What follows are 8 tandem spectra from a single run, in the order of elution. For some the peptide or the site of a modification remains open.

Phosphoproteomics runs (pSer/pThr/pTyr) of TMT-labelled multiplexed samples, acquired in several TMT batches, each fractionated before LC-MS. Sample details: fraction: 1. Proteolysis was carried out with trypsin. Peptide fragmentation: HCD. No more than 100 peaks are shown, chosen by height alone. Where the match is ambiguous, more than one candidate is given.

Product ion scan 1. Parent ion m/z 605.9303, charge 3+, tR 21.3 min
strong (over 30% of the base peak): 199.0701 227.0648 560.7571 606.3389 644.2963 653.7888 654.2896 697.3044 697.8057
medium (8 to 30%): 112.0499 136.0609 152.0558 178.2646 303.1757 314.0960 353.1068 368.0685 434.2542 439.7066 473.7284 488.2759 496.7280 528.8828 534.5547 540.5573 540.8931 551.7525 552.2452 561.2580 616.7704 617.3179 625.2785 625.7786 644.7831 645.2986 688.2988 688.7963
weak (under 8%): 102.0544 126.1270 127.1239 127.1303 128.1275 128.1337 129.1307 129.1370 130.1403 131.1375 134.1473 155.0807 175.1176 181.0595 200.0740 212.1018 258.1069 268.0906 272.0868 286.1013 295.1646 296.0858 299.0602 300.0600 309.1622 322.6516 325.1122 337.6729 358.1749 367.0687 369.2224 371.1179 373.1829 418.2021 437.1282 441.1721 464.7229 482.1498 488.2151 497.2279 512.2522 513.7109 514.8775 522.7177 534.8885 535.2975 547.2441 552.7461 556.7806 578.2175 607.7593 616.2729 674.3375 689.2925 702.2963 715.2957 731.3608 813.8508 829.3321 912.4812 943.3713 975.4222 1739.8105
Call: (+304.21)-S(+79.97)NEGGNTQPEDQR (confidence 95%)
Elemental formula: C62[13C]7H112N21[15N]2O32P
Theoretical neutral mass: 1814.7757 Da
Fragment ions: 644.2963 [y5], 303.1757 [y2], 488.2759 [b2-H3PO4], 645.2986 [y5 13C], 617.3179 [b3-H3PO4], 322.6516 [y5++], 175.1176 [y1], 674.3375 [b4-H3PO4], 134.1473 [tag reporter], 731.3608 [b5-H3PO4], 129.1307 [tag reporter], 126.1270 [tag reporter], 547.2441 [y4], 715.2957 [b3], 129.1370 [tag reporter], 102.0544 [Imm-E], 127.1239 [tag reporter], 127.1303 [tag reporter], 829.3321 [b5], 418.2021 [y3], 128.1337 [tag reporter], 943.3713 [b6], 131.1375 [tag reporter], 130.1403 [tag reporter], 128.1275 [tag reporter]

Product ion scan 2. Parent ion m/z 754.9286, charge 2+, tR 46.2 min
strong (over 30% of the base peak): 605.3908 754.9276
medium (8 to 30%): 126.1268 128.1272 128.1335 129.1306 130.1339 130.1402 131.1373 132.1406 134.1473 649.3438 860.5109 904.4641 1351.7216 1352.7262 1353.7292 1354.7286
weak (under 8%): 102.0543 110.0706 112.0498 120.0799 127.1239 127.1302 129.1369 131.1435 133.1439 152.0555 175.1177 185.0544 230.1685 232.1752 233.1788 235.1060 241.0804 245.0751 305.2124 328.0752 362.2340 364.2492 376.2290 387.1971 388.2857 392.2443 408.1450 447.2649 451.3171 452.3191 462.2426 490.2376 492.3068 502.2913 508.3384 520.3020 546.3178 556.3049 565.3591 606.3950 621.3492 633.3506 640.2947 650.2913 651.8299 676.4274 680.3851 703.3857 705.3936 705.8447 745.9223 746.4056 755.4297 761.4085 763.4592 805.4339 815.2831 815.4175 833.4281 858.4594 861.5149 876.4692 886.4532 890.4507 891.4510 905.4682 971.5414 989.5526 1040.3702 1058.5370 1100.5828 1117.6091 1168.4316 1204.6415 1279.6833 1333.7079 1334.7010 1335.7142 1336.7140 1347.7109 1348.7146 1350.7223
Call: (+304.21)-SQEPSAPGK(+304.21) (confidence 99%)
Elemental formula: C53[13C]14H111N13[15N]4O21
Theoretical neutral mass: 1507.8492 Da
Termini: one end was not made by the enzyme
Fragment ions: 754.9276 [precursor++], 605.3908 [y3], 860.5109 [y6], 649.3438 [b3], 130.1402 [tag reporter], 132.1406 [tag reporter], 128.1272 [tag reporter], 130.1339 [tag reporter], 126.1268 [tag reporter], 129.1306 [tag reporter], 131.1373 [tag reporter], 128.1335 [tag reporter], 904.4641 [b6], 134.1473 [tag reporter], 129.1369 [tag reporter], 451.3171 [y1], 833.4281 [b5], 520.3020 [b2], 676.4274 [y4], 392.2443 [b1], 876.4692 [a6], 621.3492 [a3], 305.2124 [tag ion], 745.9223 [precursor-H2O++], 127.1302 [tag reporter], 886.4532 [b6-H2O], 755.4297 [precursor++ 13C], 127.1239 [tag reporter], 763.4592 [y5], 989.5526 [y7], 131.1435 [tag reporter], 508.3384 [y2], 1117.6091 [y8], 815.4175 [b5-H2O], 102.0543 [Imm-E], 502.2913 [b2-H2O], 492.3068 [a2], 971.5414 [y7-H2O], 805.4339 [a5], 606.3950 [y3 13C], 133.1439 [tag reporter], 364.2492 [a1], 1100.5828 [y8-NH3], 1058.5370 [b8], 861.5149 [y6 13C], 905.4682 [b6 13C], 452.3191 [y1 13C]

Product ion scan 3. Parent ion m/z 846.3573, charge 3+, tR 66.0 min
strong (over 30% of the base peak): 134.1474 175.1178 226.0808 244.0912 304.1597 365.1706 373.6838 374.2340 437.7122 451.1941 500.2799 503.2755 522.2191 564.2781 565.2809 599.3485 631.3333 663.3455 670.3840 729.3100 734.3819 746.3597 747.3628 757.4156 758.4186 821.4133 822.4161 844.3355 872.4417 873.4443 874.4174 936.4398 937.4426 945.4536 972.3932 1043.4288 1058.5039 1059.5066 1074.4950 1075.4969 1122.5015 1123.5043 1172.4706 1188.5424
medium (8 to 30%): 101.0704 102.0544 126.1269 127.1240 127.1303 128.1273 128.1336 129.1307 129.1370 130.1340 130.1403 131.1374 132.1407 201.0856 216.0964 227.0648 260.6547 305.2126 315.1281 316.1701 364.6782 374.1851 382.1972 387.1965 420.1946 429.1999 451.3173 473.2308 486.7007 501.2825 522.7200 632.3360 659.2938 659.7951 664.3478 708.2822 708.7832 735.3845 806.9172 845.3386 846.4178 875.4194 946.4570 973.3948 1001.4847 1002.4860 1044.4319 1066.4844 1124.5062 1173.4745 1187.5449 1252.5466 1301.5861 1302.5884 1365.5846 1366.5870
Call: (+304.21)-S(+79.97)EQDQAENEGEDSAVLM(+15.99)ER (confidence 99%)
Elemental formula: C91[13C]7H159N26[15N]2O46PS
Theoretical neutral mass: 2536.0597 Da
Fragment ions: 1058.5039 [y10-CH4SO], 746.3597 [b4-H3PO4], 1059.5066 [y10-CH4SO 13C], 244.0912 [internal QD], 564.2781 [y4], 874.4174 [b5-H3PO4], 1122.5015 [y10], 1123.5043 [y10 13C], 757.4156 [y7-CH4SO], 631.3333 [b3-H3PO4], 872.4417 [y8-CH4SO], 503.2755 [b2-H3PO4], 500.2799 [y4-CH4SO], 1074.4950 [b7-H3PO4], 936.4398 [y8], 844.3355 [b4], 945.4536 [b6-H3PO4], 729.3100 [b3], 663.3455 [y5], 821.4133 [y7], 451.1941 [y3], 175.1178 [y1], 972.3932 [b5], 873.4443 [y8-CH4SO 13C], 937.4426 [y8 13C], 1075.4969 [b7-H3PO4 13C], 734.3819 [y6], 822.4161 [y7 13C], 304.1597 [y2], 670.3840 [y6-CH4SO], 565.2809 [y4 13C], 758.4186 [y7-CH4SO 13C], 747.3628 [b4-H3PO4 13C], 599.3485 [y5-CH4SO], 1172.4706 [b7], 134.1474 [tag reporter], 1043.4288 [b6], 1188.5424 [b8-H3PO4], 875.4194 [b5-H3PO4 13C], 127.1240 [tag reporter], 1302.5884 [y12-CH4SO 13C], 1301.5861 [y12-CH4SO], 131.1374 [tag reporter], 127.1303 [tag reporter], 129.1370 [tag reporter], 130.1403 [tag reporter], 946.4570 [b6-H3PO4 13C], 973.3948 [b5 13C], 1173.4745 [b7 13C], 130.1340 [tag reporter], 132.1407 [tag reporter], 128.1336 [tag reporter], 129.1307 [tag reporter], 128.1273 [tag reporter], 102.0544 [Imm-E], 1187.5449 [y11-CH4SO], 201.0856 [internal AE], 1366.5870 [y12 13C], 1001.4847 [y9-CH4SO], 845.3386 [b4 13C], 632.3360 [b3-H3PO4 13C], 305.2126 [tag ion], 315.1281 [internal DQA], 735.3845 [y6 13C], 664.3478 [y5 13C], 216.0964 [internal QD-CO], 387.1965 [y3-CH4SO], 1044.4319 [b6 13C], 126.1269 [tag reporter], 501.2825 [y4-CH4SO 13C], 1002.4860 [y9-CH4SO 13C], 1365.5846 [y12], 1124.5062 [y10 13C2], 101.0704 [Imm-Q]

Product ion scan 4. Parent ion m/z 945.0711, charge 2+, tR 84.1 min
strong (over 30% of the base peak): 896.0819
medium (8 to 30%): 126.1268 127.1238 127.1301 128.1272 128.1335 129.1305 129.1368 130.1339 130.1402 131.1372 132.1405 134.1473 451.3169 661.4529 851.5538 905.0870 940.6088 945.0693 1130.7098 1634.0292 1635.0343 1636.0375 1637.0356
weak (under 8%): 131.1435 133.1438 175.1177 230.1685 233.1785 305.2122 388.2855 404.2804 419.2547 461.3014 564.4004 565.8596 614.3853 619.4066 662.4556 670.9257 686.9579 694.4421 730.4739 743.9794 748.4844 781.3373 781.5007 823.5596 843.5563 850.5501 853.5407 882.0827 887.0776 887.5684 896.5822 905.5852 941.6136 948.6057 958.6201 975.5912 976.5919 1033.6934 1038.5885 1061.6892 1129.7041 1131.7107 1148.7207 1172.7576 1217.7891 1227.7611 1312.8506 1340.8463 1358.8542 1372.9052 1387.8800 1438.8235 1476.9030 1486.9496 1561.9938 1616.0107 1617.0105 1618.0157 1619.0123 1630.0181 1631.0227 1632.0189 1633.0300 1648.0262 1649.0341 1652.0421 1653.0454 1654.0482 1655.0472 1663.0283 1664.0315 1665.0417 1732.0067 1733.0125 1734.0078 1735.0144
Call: (+304.21)-NK(+304.21)PLS(+79.97)PIK(+304.21) (confidence 99%)
Elemental formula: C65[13C]21H149N14[15N]6O23P
Theoretical neutral mass: 1888.1369 Da
Fragment ions: 896.0819 [precursor-H3PO4++], 661.4529 [y3], 851.5538 [b2], 1130.7098 [b5-H3PO4], 130.1402 [tag reporter], 128.1335 [tag reporter], 451.3169 [y1], 126.1268 [tag reporter], 131.1372 [tag reporter], 134.1473 [tag reporter], 130.1339 [tag reporter], 129.1305 [tag reporter], 945.0693 [precursor++], 132.1405 [tag reporter], 940.6088 [y6-H3PO4], 129.1368 [tag reporter], 127.1301 [tag reporter], 128.1272 [tag reporter], 127.1238 [tag reporter], 730.4739 [y4-H3PO4], 823.5596 [a2], 305.2122 [tag ion], 896.5822 [precursor-H3PO4++ 13C], 1061.6892 [b4], 131.1435 [tag reporter], 1340.8463 [b7-H3PO4], 419.2547 [b1], 1033.6934 [a4], 565.8596 [b5-H3PO4++], 686.9579 [y7-H3PO4++], 1372.9052 [y7-H3PO4], 941.6136 [y6-H3PO4 13C], 1438.8235 [b7], 843.5563 [y5-H3PO4], 1038.5885 [y6], 662.4556 [y3 13C], 614.3853 [b6-H3PO4++], 1227.7611 [b6-H3PO4], 670.9257 [b7-H3PO4++], 564.4004 [y2], 1131.7107 [b5-H3PO4 13C], 948.6057 [b3], 133.1438 [tag reporter]

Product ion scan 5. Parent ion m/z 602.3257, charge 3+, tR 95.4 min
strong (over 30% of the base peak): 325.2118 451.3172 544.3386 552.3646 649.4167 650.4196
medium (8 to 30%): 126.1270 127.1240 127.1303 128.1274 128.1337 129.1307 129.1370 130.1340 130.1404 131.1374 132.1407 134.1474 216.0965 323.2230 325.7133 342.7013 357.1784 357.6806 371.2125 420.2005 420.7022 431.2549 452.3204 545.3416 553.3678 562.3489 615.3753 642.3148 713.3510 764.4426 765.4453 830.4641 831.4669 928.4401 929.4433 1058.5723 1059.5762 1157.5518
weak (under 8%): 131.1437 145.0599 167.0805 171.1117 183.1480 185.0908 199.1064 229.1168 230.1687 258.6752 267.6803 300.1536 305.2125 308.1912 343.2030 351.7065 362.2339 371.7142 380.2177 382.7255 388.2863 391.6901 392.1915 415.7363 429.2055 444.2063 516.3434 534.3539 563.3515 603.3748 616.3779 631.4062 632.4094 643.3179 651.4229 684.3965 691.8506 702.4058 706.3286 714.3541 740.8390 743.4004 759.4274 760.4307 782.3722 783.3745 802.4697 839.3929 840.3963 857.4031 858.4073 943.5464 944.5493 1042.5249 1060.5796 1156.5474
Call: (+304.21)-GS(+79.97)LASGALDPTK(+304.21) (confidence 99%)
Elemental formula: C63[13C]14H132N15[15N]4O27P
Theoretical neutral mass: 1803.9629 Da
Fragment ions: 649.4167 [y3], 325.2118 [y3++], 451.3172 [y1], 650.4196 [y3 13C], 552.3646 [y2], 544.3386 [b3-H3PO4], 764.4426 [y4], 325.7133 [y3++ 13C], 928.4401 [b7], 830.4641 [b7-H3PO4], 713.3510 [b4], 929.4433 [b7 13C], 128.1337 [tag reporter], 615.3753 [b4-H3PO4], 1058.5723 [b9-H3PO4], 127.1240 [tag reporter], 130.1404 [tag reporter], 128.1274 [tag reporter], 131.1374 [tag reporter], 1059.5762 [b9-H3PO4 13C], 553.3678 [y2 13C], 129.1307 [tag reporter], 642.3148 [b3], 765.4453 [y4 13C], 132.1407 [tag reporter], 129.1370 [tag reporter], 134.1474 [tag reporter], 831.4669 [b7-H3PO4 13C], 431.2549 [b2-H3PO4], 126.1270 [tag reporter], 127.1303 [tag reporter], 545.3416 [b3-H3PO4 13C], 452.3204 [y1 13C], 130.1340 [tag reporter], 1157.5518 [b9 13C], 216.0965 [internal ASG], 759.4274 [b6-H3PO4], 857.4031 [b6], 1156.5474 [b9], 714.3541 [b4 13C], 782.3722 [b5-H2O], 631.4062 [y3-H2O], 305.2125 [tag ion], 616.3779 [b4-H3PO4 13C], 839.3929 [b6-H2O], 171.1117 [internal PT-CO], 651.4229 [y3 13C2], 943.5464 [b8-H3PO4], 199.1064 [internal PT], 643.3179 [b3 13C], 760.4307 [b6-H3PO4 13C], 229.1168 [internal LD], 534.3539 [y2-H2O], 702.4058 [b5-H3PO4], 858.4073 [b6 13C], 382.7255 [y4++], 944.5493 [b8-H3PO4 13C], 131.1437 [tag reporter], 783.3745 [b5-H2O 13C], 362.2339 [b1], 840.3963 [b6-H2O 13C], 1060.5796 [b9-H3PO4 13C2], 145.0599 [internal SG], 267.6803 [y2-H2O++], 632.4094 [y3-H2O 13C], 300.1536 [internal ALD]

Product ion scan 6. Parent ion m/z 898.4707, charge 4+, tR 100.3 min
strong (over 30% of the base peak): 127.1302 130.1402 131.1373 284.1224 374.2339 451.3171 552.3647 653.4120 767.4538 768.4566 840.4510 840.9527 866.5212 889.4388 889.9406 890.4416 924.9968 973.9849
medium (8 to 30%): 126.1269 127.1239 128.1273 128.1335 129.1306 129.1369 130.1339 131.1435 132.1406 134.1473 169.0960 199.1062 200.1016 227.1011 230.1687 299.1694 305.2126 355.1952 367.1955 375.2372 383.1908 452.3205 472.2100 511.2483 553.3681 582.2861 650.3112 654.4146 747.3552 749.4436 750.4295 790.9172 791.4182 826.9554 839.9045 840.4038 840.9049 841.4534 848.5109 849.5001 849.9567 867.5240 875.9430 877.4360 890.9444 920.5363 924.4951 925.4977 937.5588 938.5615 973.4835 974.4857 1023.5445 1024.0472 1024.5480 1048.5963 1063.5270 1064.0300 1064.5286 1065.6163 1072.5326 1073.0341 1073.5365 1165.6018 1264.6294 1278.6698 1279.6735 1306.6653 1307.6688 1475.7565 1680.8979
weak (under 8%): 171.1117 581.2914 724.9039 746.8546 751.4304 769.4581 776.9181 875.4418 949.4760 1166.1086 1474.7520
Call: (+304.21)-S(+79.97)PPVSVN(+0.98)RNSSPAVPAPTPEGVQAVNTTK(+304.21) (confidence 45%) or (+304.21)-S(+79.97)PPVSVNRN(+0.98)SSPAVPAPTPEGVQAVNTTK(+304.21) (confidence 45%)
Fragment ions, assuming the first: 889.9406 [b14++ 13C], 767.4538 [y4], 552.3647 [y2], 889.4388 [b14++], 840.9527 [b14-H3PO4++ 13C], 451.3171 [y1], 973.9849 [b16++ 13C], 890.4416 [b14++ 13C2], 653.4120 [y3], 840.4510 [b14-H3PO4++], 866.5212 [y5], 127.1302 [tag reporter], 768.4566 [y4 13C], 284.1224 [internal PEG], 924.9968 [b16-H3PO4++ 13C], 130.1402 [tag reporter], 131.1373 [tag reporter], 973.4835 [b16++], 127.1239 [tag reporter], 129.1306 [tag reporter], 128.1335 [tag reporter], 1073.0341 [b18++ 13C], 129.1369 [tag reporter], 974.4857 [b16++ 13C2], 134.1473 [tag reporter], 749.4436 [y4-H2O], 126.1269 [tag reporter], 1024.0472 [b18-H3PO4++ 13C], 355.1952 [internal SPAV], 791.4182 [b13-H3PO4++ 13C], 840.4038 [b13++ 13C], 750.4295 [y4-NH3], 841.4534 [b14-H3PO4++ 13C2], 128.1273 [tag reporter], 839.9045 [b13++], 924.4951 [b16-H3PO4++], 1064.0300 [b18-H2O++ 13C], 553.3681 [y2 13C], 227.1011 [internal PE], 1024.5480 [b18-H3PO4++ 13C2], 130.1339 [tag reporter], 937.5588 [y6], 511.2483 [internal PEGVQ], 790.9172 [b13-H3PO4++], 383.1908 [internal PEGV], 472.2100 [b1], 132.1406 [tag reporter], 925.4977 [b16-H3PO4++ 13C2], 867.5240 [y5 13C], 1073.5365 [b18++ 13C2], 1023.5445 [b18-H3PO4++], 199.1062 [internal PT], 582.2861 [internal PEGVQA], 1072.5326 [b18++], 654.4146 [y3 13C], 305.2126 [tag ion], 938.5615 [y6 13C], 1278.6698 [b23-H3PO4++], 1063.5270 [b18-H2O++], 849.5001 [y5-NH3], 299.1694 [internal VQA], 452.3205 [y1 13C], 747.3552 [b11-H2O++ 13C], 131.1435 [tag reporter], 1048.5963 [y7-NH3], 367.1955 [internal PAPT], 169.0960 [internal PA], 920.5363 [y6-NH3], 890.9444 [b14++ 13C3], 200.1016 [internal QA], 1065.6163 [y7], 848.5109 [y5-H2O], 840.9049 [b13++ 13C2], 1064.5286 [b18-H2O++ 13C2], 769.4581 [y4 13C2], 746.8546 [b11-H2O++], 171.1117 [internal AV], 581.2914 [internal PTPEGV], 751.4304 [y4-NH3 13C]

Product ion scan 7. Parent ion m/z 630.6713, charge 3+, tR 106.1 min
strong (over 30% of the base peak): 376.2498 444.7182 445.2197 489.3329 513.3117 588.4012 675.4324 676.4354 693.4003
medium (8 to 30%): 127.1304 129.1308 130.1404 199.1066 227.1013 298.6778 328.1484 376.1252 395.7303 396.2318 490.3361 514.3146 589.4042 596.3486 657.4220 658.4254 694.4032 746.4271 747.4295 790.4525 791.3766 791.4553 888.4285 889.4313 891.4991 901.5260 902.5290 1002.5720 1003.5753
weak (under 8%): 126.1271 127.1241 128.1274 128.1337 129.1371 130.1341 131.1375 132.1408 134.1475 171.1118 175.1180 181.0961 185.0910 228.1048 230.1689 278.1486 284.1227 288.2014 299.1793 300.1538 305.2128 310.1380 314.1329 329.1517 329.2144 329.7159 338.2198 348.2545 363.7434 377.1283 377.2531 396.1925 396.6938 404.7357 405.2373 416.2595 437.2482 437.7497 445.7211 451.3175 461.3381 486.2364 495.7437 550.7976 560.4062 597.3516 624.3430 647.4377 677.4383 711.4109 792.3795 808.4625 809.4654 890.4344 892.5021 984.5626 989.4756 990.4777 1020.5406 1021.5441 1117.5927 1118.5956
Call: (+304.21)-ALVSPETPPT(+79.97)PGALR (confidence 99%)
Elemental formula: C75[13C]7H138N19[15N]2O27P
Theoretical neutral mass: 1888.9984 Da
Fragment ions: 675.4324 [b4], 513.3117 [y5], 588.4012 [b3], 489.3329 [b2], 444.7182 [y8++], 676.4354 [b4 13C], 445.2197 [y8++ 13C], 693.4003 [y7-H3PO4], 376.2498 [b1], 514.3146 [y5 13C], 227.1013 [internal PE], 657.4220 [b4-H2O], 888.4285 [y8], 589.4042 [b3 13C], 790.4525 [y8-H3PO4], 889.4313 [y8 13C], 376.1252 [internal PPT(+79.97)], 328.1484 [internal PET], 694.4032 [y7-H3PO4 13C], 901.5260 [b6], 791.4553 [y8-H3PO4 13C], 395.7303 [y8-H3PO4++], 490.3361 [b2 13C], 199.1066 [internal TP], 596.3486 [y6-H3PO4], 902.5290 [b6 13C], 658.4254 [b4-H2O 13C], 791.3766 [y7], 127.1304 [tag reporter], 1002.5720 [b7], 396.2318 [y8-H3PO4++ 13C], 129.1308 [tag reporter], 891.4991 [y9-H3PO4], 298.6778 [y6-H3PO4++], 130.1404 [tag reporter], 1003.5753 [b7 13C], 310.1380 [internal PET-H2O], 892.5021 [y9-H3PO4 13C], 127.1241 [tag reporter], 445.7211 [y8++ 13C2], 792.3795 [y7 13C], 134.1475 [tag reporter], 129.1371 [tag reporter], 131.1375 [tag reporter], 396.1925 [y7++], 130.1341 [tag reporter], 597.3516 [y6-H3PO4 13C], 560.4062 [a3], 314.1329 [internal SPE], 647.4377 [a4], 128.1274 [tag reporter], 185.0910 [internal SP], 175.1180 [y1], 1118.5956 [y11-H3PO4 13C], 461.3381 [a2], 132.1408 [tag reporter], 677.4383 [b4 13C2], 128.1337 [tag reporter], 377.2531 [b1 13C], 126.1271 [tag reporter], 1117.5927 [y11-H3PO4], 348.2545 [a1], 228.1048 [internal PE 13C], 329.1517 [internal PET 13C], 299.1793 [y6-H3PO4++ 13C], 305.2128 [tag ion], 890.4344 [y8 13C2], 1020.5406 [y10-H3PO4], 990.4777 [y9 13C], 171.1118 [internal TP-CO], 181.0961 [internal TP-H2O], 377.1283 [internal PPT(+79.97) 13C], 396.6938 [y7++ 13C], 984.5626 [b7-H2O], 416.2595 [y4], 989.4756 [y9], 1021.5441 [y10-H3PO4 13C], 288.2014 [y2], 486.2364 [y9-H2O++]

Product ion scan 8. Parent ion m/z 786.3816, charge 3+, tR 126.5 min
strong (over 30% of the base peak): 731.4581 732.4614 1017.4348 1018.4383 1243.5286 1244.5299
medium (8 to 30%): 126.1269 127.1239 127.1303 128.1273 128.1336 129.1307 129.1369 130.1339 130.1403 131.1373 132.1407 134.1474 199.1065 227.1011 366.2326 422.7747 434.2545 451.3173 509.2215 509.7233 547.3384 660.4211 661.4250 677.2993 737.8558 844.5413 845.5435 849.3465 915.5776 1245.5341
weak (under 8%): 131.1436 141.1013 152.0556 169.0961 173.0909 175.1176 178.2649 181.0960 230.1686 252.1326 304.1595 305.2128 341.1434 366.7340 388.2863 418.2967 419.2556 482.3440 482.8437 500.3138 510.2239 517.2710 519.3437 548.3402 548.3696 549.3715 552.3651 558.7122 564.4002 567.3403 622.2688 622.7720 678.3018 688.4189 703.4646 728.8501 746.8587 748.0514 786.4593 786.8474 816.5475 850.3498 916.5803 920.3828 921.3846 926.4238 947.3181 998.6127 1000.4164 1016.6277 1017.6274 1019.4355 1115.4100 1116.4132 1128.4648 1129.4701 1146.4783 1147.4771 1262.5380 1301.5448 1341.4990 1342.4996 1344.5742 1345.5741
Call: (+304.21)-ELLALATPEPAGDC(+57.02)SSVS(+79.97)R (confidence 95%)
Elemental formula: C90[13C]7H163N24[15N]2O37PS
Theoretical neutral mass: 2356.1306 Da
Fragment ions: 731.4581 [b4], 1017.4348 [y10-H3PO4], 732.4614 [b4 13C], 1244.5299 [y12-H3PO4 13C], 1243.5286 [y12-H3PO4], 1018.4383 [y10-H3PO4 13C], 660.4211 [b3], 509.2215 [y10-H3PO4++], 509.7233 [y10-H3PO4++ 13C], 129.1307 [tag reporter], 844.5413 [b5], 129.1369 [tag reporter], 547.3384 [b2], 130.1403 [tag reporter], 127.1239 [tag reporter], 131.1373 [tag reporter], 915.5776 [b6], 227.1011 [internal PE], 127.1303 [tag reporter], 130.1339 [tag reporter], 132.1407 [tag reporter], 128.1336 [tag reporter], 849.3465 [y8-H3PO4], 677.2993 [y6-H3PO4], 134.1474 [tag reporter], 199.1065 [internal TP], 434.2545 [b1], 128.1273 [tag reporter], 845.5435 [b5 13C], 661.4250 [b3 13C], 126.1269 [tag reporter], 1245.5341 [y12-H3PO4 13C2], 916.5803 [b6 13C], 1019.4355 [y10-H3PO4 13C2], 920.3828 [y9-H3PO4], 305.2128 [tag ion], 131.1436 [tag reporter], 1115.4100 [y10], 921.3846 [y9-H3PO4 13C], 1016.6277 [b7], 548.3402 [b2 13C], 850.3498 [y8-H3PO4 13C], 622.7720 [y12-H3PO4++ 13C], 1017.6274 [b7 13C], 169.0961 [internal PA], 1341.4990 [y12], 622.2688 [y12-H3PO4++], 510.2239 [y10-H3PO4++ 13C2], 141.1013 [internal PA-CO], 678.3018 [y6-H3PO4 13C], 1116.4132 [y10 13C], 1345.5741 [y13-H3PO4 13C], 341.1434 [internal PAGD], 173.0909 [internal AT], 998.6127 [b7-H2O], 181.0960 [internal TP-H2O], 517.2710 [y5-H3PO4], 1342.4996 [y12 13C], 1344.5742 [y13-H3PO4], 175.1176 [y1], 519.3437 [a2], 947.3181 [y8], 703.4646 [a4], 816.5475 [a5], 1146.4783 [y11-H3PO4]